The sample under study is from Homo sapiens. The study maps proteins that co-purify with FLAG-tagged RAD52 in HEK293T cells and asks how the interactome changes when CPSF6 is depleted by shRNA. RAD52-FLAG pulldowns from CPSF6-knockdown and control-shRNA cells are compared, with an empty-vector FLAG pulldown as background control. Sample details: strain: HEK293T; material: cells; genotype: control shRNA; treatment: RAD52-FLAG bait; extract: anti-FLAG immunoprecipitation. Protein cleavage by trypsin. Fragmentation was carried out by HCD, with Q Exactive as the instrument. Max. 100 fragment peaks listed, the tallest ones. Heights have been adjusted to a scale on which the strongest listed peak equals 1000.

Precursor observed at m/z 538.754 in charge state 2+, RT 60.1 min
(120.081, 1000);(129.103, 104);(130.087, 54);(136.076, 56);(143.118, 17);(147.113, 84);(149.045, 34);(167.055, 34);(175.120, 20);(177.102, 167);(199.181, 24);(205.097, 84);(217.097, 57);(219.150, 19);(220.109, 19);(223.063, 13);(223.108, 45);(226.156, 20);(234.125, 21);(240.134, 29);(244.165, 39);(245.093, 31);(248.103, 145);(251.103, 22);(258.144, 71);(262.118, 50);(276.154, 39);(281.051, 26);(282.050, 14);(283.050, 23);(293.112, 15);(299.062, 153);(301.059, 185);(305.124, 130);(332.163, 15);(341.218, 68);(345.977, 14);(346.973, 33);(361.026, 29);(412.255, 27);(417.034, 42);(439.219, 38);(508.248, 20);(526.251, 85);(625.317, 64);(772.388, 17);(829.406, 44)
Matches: {"(carb)-GFGFVSYEK": "fairly confident"}
Modified residues: carbamylation on the N-terminus
Chemical formula: C51H69N11O15
Matched intensity: 68%
Backbone bonds with an ion: 7 of 8
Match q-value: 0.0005
Protein: Polyadenylate-binding protein 4 (PABPC4, Q13310)
Protein positions: 232-240
Taxon: Homo sapiens
Observed mass: 1075.493 Da
Fragment matches:
  120.081 immonium F
  129.103 y1-H2O
  130.087 y1-NH3
  136.076 immonium Y
  147.113 y1
  177.102 internal FG-CO
  205.097 internal FG
  220.109 a2
  223.108 internal SY-CO
  248.103 b2
  251.103 internal SY
  258.144 y2-H2O
  276.154 y2
  293.112 internal YE
  305.124 b3
  439.219 y3
  526.251 y4
  625.317 y5
  772.388 y6
  829.406 y7